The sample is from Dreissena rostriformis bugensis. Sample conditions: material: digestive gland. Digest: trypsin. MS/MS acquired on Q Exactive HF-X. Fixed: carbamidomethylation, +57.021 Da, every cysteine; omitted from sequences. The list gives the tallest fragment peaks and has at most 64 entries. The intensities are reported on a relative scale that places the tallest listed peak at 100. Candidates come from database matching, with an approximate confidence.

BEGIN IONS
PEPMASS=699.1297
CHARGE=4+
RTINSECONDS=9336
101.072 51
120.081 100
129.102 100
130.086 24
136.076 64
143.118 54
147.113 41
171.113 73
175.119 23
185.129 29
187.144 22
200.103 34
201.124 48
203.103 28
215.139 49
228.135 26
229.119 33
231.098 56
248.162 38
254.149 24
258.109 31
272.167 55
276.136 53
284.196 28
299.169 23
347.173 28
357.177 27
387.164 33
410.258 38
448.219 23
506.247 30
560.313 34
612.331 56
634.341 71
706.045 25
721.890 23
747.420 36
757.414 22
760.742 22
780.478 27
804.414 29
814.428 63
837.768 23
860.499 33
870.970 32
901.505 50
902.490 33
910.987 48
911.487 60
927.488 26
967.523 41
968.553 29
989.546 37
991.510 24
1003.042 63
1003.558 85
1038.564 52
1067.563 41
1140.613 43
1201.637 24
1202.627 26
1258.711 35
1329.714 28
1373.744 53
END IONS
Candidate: VEQIAAIAQELNALQYHDILAVNTR
Confidence: very high, 99%
Other contenders: none in contention
PTMs: none
Chemical formula: C123H201N35O39
Precursor mass error: +2.7 ppm
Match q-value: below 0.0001
Order taken from the database: V1-E2, I4-A6, I7-E10, D18-L20, A21-V22, N23-T24
Fragment assignments: y1 +R 175.119, y5 560.313, y8 +DIL 901.505, y9 +H 1038.564, y10 +Y 1201.637, y11 +Q 1329.714, y12++ +L 721.890, y13++ +A 757.414, y14++ +N 814.428, y15++ +L 870.970, b2 +VE 229.119, b3 +Q 357.177, b6 +IAA 612.331, b22++ 1202.627, a2 201.124, internal LAV 284.196, internal LNA 299.169, imm(Q) 101.072, imm(Y) 136.076